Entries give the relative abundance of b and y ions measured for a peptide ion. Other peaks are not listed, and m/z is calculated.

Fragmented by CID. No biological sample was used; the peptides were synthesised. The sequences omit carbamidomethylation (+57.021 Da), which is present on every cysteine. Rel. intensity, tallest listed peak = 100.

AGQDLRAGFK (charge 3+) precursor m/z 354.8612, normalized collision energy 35
129.066 7 b2+
257.124 3 b3+
289.674 2 y5++
321.172 1 b6++
346.216 100 y6++
372.151 23 b4+
403.730 21 y7++
422.240 2 y4+
458.735 15 b9++
467.759 47 y8++
496.270 58 y9++

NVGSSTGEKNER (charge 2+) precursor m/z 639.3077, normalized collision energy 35
214.119 11 b2+
271.140 3 b3+
304.162 3 y2+
358.172 3 b4+
417.209 8 y7++
418.204 14 y3+
460.725 8 y8++
504.241 17 y9++
532.752 100 y10++
546.252 27 b6+
582.286 38 y11++
603.273 5 b7+
675.342 8 y5+
732.316 33 b8+
833.411 26 y7+
860.411 5 b9+
920.443 27 y8+
974.454 3 b10+
1007.475 11 y9+
1064.497 77 y10+
1103.496 8 b11+

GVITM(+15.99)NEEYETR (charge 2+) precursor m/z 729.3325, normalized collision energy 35
270.181 5 b3+
276.167 13 y2+
371.229 6 b4+
405.209 21 y3+
518.264 7 b5+
544.222 8 y8++
568.273 32 y4+
594.745 100 y9++
632.307 4 b6+
651.288 93 y10++
697.315 45 y5+
700.822 1 y11++
761.350 6 b7+
826.358 16 y6+
890.392 9 b8+
940.401 48 y7+
1053.456 10 b9+
1087.436 26 y8+
1182.498 10 b10+
1188.484 46 y9+
1283.546 3 b11+
1301.568 3 y10+

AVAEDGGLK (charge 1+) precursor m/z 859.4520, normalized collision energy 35
242.150 1 b3+
260.197 2 y2+
317.218 12 y3+
371.193 18 b4+
374.240 32 y4+
486.219 39 b5+
489.267 6 y5+
543.241 21 b6+
600.262 100 b7+
618.309 6 y6+
689.346 45 y7+
713.346 17 b8+
788.415 1 y8+

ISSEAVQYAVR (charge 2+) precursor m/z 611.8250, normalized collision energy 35
175.119 5 y1+
201.123 9 b2+
274.187 24 y2+
288.155 6 b3+
345.224 24 y3+
368.211 2 y6++
403.730 2 y7++
417.198 9 b4+
468.251 2 y8++
488.235 16 b5+
508.288 59 y4+
511.767 42 y9++
555.283 12 y10++
587.304 27 b6+
636.346 100 y5+
715.362 23 b7+
735.415 83 y6+
806.452 61 y7+
878.425 12 b8+
935.495 16 y8+
949.463 19 b9+
1022.527 46 y9+
1048.531 18 b10+
1109.559 14 y10+

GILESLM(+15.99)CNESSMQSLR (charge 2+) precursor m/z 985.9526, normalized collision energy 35
375.235 40 y3+
413.239 11 b4+
469.224 4 y8++
500.271 14 b5+
503.294 47 y4+
526.245 4 y9++
613.356 16 b6+
634.334 42 y5+
679.779 5 y11++
721.366 82 y6+
736.321 5 y12++
760.391 16 b7+
779.837 12 y13++
808.398 93 y7+
844.358 19 y14++
900.900 56 y15++
920.422 25 b8+
937.441 49 y8+
957.442 23 y16++
1034.464 9 b9+
1051.484 53 y9+
1163.507 44 b10+
1211.514 100 y10+
1250.539 35 b11+
1337.571 25 b12+
1358.550 91 y11+
1468.612 18 b13+
1471.634 25 y12+
1558.666 81 y13+
1596.670 42 b14+
1683.702 7 b15+
1687.708 5 y14+
1796.786 28 b16+

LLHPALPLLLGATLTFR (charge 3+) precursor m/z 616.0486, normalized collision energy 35
227.175 1 b2+
322.187 27 y2+
323.208 6 b6++
364.234 6 b3+
371.734 3 b7++
423.235 56 y3+
428.276 11 b8++
439.758 14 y8++
484.818 51 b9++
496.300 5 y9++
532.324 3 b5+
536.319 35 y4+
541.360 100 b10++
552.842 2 y10++
569.871 29 b11++
601.369 5 y11++
605.390 34 b12++
637.367 37 y5+
645.408 4 b6+
655.913 58 b13++
657.911 2 y12++
708.404 22 y6+
712.455 49 b14++
741.956 2 y14++
742.461 2 b7+
762.979 52 b15++
765.425 94 y7+
810.485 3 y15++
836.513 3 b16++
855.545 16 b8+
878.509 11 y8+
968.629 33 b9+
991.594 1 y9+
1081.713 2 b10+